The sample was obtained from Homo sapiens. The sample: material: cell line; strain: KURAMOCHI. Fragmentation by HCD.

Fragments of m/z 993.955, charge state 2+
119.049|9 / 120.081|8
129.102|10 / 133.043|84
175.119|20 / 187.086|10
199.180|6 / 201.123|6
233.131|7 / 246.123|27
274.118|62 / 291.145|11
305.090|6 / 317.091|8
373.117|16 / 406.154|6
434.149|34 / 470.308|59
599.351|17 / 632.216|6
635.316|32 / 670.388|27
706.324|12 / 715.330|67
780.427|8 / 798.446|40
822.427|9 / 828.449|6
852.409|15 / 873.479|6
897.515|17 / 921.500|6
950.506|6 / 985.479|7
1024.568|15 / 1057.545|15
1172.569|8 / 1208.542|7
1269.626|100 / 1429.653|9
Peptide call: (ac)-GGKSWC(cam)PDC(cam)VQAEPVVR
Confidence: likely
Not ruled out: GGK(ac)SWC(cam)PDC(cam)VQAEPVVR (long shot)
From protein: Thioredoxin domain-containing protein 17 (TXNDC17, Q9BRA2)
Species: Homo sapiens
Measured neutral mass: 1985.895 Da
Marked peaks, taking the likeliest candidate: 133.043 Imm-C(cam), 175.119 y1, 246.123 int SW-CO, 274.118 int SW, 373.117 int C(cam)PD, 434.149 int SWC(cam), 470.308 y4, 599.351 y5, 635.316 y11²⁺, 670.388 y6, 706.324 y12-H2O²⁺, 715.330 y12²⁺, 798.446 y7, 897.515 y8, 1057.545 y9, 1172.569 y10, 1269.626 y11, 1429.653 y12